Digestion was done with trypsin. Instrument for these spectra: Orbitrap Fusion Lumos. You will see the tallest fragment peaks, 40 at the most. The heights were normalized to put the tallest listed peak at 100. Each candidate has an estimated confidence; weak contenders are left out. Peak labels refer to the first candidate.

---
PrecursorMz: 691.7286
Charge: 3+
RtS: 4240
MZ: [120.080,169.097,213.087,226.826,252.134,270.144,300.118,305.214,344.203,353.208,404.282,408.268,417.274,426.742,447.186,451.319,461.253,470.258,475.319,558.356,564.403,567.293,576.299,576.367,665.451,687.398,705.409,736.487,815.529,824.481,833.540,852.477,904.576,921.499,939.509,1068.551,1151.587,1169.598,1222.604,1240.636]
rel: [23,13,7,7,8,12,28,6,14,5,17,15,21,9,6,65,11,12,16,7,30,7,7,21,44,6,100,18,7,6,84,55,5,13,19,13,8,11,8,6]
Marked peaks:
ion	m/z
y1	451.319
y2	564.403
y3	665.451
y4	736.487
y5	833.540
y5 2+	417.274
y6	904.576
b1	404.282
b2	475.319
b3	576.367
b4	705.409
b5	852.477
b6	939.509
b7	1068.551
b8	1169.598
b9	1240.636
y5-H2O	815.529
y5-H2O 2+	408.268
b3-H2O	558.356
b4-H2O	687.398
b6-H2O	921.499
b8-H2O	1151.587
a5	824.481
int(AP)	169.097
int(TAP-H2O)	252.134
int(TAP)	270.144
Imm-F	120.080
tag ion	305.214
Potential peptides: {"(tmtpro)-VATEFSETAPATLK(tmtpro)": 0.99}
Elemental formula: C81[13C]14H155N17[15N]4O29
Precursor mass error: -0.5 ppm
Observed mass: 2072.164 Da
Residues the ladder does not order: none